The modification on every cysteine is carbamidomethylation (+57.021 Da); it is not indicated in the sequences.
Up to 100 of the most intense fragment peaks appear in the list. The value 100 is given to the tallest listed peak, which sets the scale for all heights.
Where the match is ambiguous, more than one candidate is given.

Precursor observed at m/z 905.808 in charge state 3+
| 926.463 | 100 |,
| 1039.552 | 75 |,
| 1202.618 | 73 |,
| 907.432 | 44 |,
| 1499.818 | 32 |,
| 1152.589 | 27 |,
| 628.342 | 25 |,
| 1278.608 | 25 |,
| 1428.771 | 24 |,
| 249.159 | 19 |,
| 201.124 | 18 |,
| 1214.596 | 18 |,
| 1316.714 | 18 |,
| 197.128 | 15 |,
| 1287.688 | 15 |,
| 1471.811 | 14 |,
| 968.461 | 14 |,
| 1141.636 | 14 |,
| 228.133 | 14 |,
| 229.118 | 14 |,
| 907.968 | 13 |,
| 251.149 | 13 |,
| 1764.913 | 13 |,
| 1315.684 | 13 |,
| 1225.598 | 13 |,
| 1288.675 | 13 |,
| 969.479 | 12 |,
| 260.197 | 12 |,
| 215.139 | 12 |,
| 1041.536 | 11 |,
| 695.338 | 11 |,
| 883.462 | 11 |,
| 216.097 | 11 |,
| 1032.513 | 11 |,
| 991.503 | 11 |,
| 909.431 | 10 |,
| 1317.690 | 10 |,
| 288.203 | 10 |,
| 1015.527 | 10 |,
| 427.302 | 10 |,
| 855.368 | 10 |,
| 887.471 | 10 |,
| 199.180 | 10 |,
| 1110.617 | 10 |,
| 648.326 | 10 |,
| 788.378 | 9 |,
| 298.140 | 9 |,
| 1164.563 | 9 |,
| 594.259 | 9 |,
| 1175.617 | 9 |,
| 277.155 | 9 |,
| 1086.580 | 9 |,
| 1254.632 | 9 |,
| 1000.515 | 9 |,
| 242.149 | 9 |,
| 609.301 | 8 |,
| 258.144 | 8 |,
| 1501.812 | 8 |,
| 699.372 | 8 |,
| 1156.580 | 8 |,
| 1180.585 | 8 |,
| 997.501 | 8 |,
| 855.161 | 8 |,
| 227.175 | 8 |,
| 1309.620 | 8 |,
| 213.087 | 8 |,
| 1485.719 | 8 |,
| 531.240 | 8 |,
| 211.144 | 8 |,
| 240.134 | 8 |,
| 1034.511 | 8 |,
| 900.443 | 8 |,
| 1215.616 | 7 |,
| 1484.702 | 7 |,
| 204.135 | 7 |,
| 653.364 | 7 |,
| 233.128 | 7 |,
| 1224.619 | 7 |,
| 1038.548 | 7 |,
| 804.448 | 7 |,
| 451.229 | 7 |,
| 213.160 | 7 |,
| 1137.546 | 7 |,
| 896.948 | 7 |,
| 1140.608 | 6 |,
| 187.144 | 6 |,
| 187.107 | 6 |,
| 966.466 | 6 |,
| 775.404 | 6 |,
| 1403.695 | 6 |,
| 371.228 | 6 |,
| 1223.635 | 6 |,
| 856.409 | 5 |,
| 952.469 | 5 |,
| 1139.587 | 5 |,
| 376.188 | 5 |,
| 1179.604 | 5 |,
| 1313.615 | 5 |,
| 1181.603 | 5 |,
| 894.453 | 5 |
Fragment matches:
m/z 926.463: b9
m/z 1039.552: b10
m/z 1202.618: b11
m/z 1499.818: b14
m/z 1152.589: y10-CH4SO
m/z 1428.771: b13
m/z 1471.811: a14
m/z 1764.913: b16
m/z 1315.684: b12
m/z 260.197: y2
m/z 991.503: b18-NH3++
m/z 909.431: b9-NH3
m/z 1164.563: b21++
m/z 653.364: b6
m/z 804.448: y7
m/z 371.228: y3-NH3
m/z 1223.635: y11-CH4SO
Assignment: RPANTLASDIYIIAHQM[+15.9949]SITDQIK
ID confidence: 0.90
Alternative assignments: nothing close
Neutral mass: 2714.402 Da; Order taken from the database: R1-L6, A7-D9, H15-Q16, S18-D21, I23-K24

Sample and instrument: Derived from Schistosoma mansoni. The digest was prepared with trypsin.